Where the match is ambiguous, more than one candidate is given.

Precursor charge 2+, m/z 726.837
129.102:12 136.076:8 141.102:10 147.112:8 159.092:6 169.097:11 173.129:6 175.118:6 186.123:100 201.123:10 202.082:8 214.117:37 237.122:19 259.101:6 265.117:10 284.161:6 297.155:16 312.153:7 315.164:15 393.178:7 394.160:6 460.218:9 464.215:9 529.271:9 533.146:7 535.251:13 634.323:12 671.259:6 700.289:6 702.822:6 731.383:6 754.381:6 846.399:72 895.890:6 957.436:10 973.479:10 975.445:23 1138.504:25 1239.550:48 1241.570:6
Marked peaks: y1-H2O at 129.10, Imm-Y at 136.08, y1 at 147.11, int. VT-CO at 173.13, a2 at 186.12, int. VT at 201.12, b2 at 214.12, int. TY-CO at 237.12, int. TY at 265.12, b3-H2O at 297.16, int. PDV at 312.15, b3 at 315.16, y3 at 393.18, int. TYE at 394.16, b4-H2O at 460.22, y4 at 464.22, y5 at 535.25, y6 at 634.32, y8 at 846.40, y9-H2O at 957.44, y9 at 975.45, y10 at 1138.50, y11 at 1239.55
Peptide: NVTYEPDVAAMDK
P(correct): 99%
Mods: none
Calculated monoisotopic mass: 1451.6602 Da
From protein: Protein sepa-1 (sepa-1, G5EC37)
Neutral mass: 1451.659 Da
Order taken from the database: N1-V2, P6-D7, M11-D12

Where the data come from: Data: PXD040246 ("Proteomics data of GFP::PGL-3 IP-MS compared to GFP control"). Sampled organism(s): Caenorhabditis elegans. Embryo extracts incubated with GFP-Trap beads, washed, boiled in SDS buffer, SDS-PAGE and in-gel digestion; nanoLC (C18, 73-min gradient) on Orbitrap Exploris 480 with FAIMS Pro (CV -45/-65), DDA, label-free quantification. Conditions of this sample: material: embryos; treatment: heat stress (26 °C); extract: GFP-Trap immunoprecipitation. The enzyme used for digestion was trypsin. Fragmentation by HCD; spectra measured on Orbitrap Exploris 480.